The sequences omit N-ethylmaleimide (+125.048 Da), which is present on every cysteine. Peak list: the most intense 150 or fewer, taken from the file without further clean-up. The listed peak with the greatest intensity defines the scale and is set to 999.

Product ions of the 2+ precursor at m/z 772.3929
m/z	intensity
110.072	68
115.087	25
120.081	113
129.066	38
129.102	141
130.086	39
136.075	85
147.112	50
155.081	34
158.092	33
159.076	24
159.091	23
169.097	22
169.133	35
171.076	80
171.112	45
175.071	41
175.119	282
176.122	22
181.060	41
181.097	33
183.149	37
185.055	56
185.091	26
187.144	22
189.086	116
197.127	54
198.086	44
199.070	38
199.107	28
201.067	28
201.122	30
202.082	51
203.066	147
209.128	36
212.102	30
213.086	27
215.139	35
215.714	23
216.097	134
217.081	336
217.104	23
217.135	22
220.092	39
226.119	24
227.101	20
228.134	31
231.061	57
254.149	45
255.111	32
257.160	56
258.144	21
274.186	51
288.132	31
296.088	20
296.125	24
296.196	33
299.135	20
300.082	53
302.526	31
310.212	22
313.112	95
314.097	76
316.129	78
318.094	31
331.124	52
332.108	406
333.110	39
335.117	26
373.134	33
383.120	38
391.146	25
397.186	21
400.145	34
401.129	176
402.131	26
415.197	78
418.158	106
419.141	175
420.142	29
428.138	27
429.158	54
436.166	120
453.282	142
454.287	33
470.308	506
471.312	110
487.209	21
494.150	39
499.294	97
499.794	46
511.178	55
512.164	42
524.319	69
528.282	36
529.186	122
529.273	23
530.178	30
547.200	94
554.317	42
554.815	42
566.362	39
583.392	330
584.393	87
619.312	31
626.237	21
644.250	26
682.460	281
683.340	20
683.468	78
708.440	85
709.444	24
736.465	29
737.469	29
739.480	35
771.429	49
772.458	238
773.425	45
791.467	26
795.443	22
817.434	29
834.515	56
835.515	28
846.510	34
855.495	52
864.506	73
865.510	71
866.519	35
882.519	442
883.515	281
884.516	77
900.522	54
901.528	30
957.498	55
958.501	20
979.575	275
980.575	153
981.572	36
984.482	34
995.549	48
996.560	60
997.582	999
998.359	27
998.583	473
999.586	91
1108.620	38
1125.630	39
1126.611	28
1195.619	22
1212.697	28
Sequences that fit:
1) TDDSQPW[Dioxidation]VLPVVR, 0.90
Elemental formula: C68H106N18O23
Share of listed intensity explained: 58%
Backbone bonds with an ion: 10 of 12
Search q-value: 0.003
Taxon: Rattus norvegicus
Neutral mass: 1542.771 Da
Residues the ladder does not order: T1-D2, P10-V11
Fragment assignments: 158.092 [y1-NH3]; 159.091 [imm W]; 169.133 [int(PV-CO)]; 175.071 [int(DS-CO)]; 175.119 [y1]; 176.122 [y1 M+1]; 185.055 [int(DS-H2O)]; 189.086 [a2]; 197.127 [int(PV)]; 198.086 [int(SQ-H2O)]; 199.070 [b2-H2O]; 203.066 [int(DS)]; 216.097 [int(SQ)]; 217.081 [b2]; 226.119 [int(QP)]; 231.061 [int(DD)]; 257.160 [y2-NH3]; 274.186 [y2]; 288.132 [int(PW[Dioxidation]-CO)]; 296.196 [int(PVV)]; 300.082 [int(DDS-H2O)]; 310.212 [int(VLP)]; 313.112 [int(DSQ-H2O)]; 314.097 [b3-H2O]; 316.129 [int(PW[Dioxidation])]; 318.094 [int(DDS)]; 331.124 [int(DSQ)]; 332.108 [b3]; 333.110 [b3 M+1]; 391.146 [a4]; 401.129 [b4-H2O]; 402.131 [b4-H2O M+1]; 415.197 [int(PW[Dioxidation]V)]; 419.141 [b4]; 420.142 [b4 M+1]; 453.282 [y4-NH3]; 454.287 [y4-NH3 M+1]; 470.308 [y4]; 471.312 [y4 M+1]; 499.294 [y8++]; 499.794 [y8++ M+1]; 528.282 [int(PW[Dioxidation]VL)]; 529.186 [b5-H2O]; 547.200 [b5]; 566.362 [y5-NH3]; 583.392 [y5]; 584.393 [y5 M+1]; 626.237 [b6-H2O]; 644.250 [b6]; 682.460 [y6]; 683.468 [y6 M+1]; 900.522 [y7]; 901.528 [y7 M+1]; 997.582 [y8]; 998.583 [y8 M+1]; 999.586 [y8 M+2]; 1108.620 [y9-NH3]; 1125.630 [y9]

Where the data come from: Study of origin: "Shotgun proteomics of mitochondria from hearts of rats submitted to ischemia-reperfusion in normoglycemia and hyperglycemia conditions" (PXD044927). Species of origin: Rattus norvegicus. Conditions of this sample: material: cardiac mitochondria; treatment: ex vivo ischemia-reperfusion; medium: hyperglycemic Krebs-Henseleit buffer. Proteolysis was carried out with trypsin. The instrument used was Q Exactive HF.